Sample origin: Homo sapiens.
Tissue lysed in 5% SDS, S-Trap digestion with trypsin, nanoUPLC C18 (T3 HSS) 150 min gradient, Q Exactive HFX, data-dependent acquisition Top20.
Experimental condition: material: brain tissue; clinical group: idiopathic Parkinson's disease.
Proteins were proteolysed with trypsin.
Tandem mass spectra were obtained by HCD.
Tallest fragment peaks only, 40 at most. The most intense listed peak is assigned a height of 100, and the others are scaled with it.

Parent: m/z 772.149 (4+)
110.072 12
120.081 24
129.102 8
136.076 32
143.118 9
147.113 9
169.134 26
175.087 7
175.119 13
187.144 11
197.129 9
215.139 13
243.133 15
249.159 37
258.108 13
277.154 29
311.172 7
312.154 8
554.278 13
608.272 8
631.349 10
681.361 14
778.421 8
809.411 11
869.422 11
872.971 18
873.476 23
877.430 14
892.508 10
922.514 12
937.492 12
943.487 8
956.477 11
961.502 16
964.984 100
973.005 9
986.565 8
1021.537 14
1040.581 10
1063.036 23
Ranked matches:
1. LYLEGTGINPVPVDLHEQQLSLN(deam)QHNR [0.75]
2. LYLEGTGINPVPVDLHEQQLSLNQHN(deam)R [0.10]
3. another sequence or form [0.15]
Positional isomers that this scan does not fully resolve.
Measured neutral mass: 3084.567 Da
Marked peaks under the best match:
964.984 → y16^2
249.159 → a2
136.076 → imm. Y
277.154 → b2
169.134 → PV-28 internal
1063.036 → y18^2
961.502 → b9
243.133 → LE internal
554.278 → y4
175.119 → y1
258.108 → EQ internal
215.139 → LE-28 internal
110.072 → imm. H
956.477 → y16-17^2
869.422 → y7
809.411 → y13^2
197.129 → PV internal
943.487 → b9-18
312.154 → PVD internal
311.172 → NPV internal